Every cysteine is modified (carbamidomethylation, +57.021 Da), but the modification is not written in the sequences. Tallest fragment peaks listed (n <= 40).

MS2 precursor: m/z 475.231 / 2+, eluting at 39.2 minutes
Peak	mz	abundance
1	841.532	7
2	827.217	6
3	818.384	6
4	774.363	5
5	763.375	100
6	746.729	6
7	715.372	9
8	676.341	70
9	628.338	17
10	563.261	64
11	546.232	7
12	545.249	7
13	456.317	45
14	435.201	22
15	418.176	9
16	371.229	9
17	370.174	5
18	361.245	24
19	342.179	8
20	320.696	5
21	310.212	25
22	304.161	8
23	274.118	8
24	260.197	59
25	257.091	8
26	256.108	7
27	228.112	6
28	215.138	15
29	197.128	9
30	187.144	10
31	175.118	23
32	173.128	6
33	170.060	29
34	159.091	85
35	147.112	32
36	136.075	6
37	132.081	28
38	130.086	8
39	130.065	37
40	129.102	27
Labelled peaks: y1 at 175.118, y2 at 304.161, y3 at 435.201, y4 at 563.261, y5 at 676.341, y6 at 763.375, b2 at 274.118, y3-NH3 at 418.176, y4-H2O at 545.249, y4-NH3 at 546.232, b2-H2O at 256.108, imm W at 159.091
Assignment: WSIQMER
Confidence in the match: firm
Elemental formula: C41H64N12O12S; Calculated mass: 948.4487 Da; Species: Homo sapiens; Precursor neutral mass: 948.447 Da

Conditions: The sample was obtained from Homo sapiens. How were the ions fragmented? By HCD.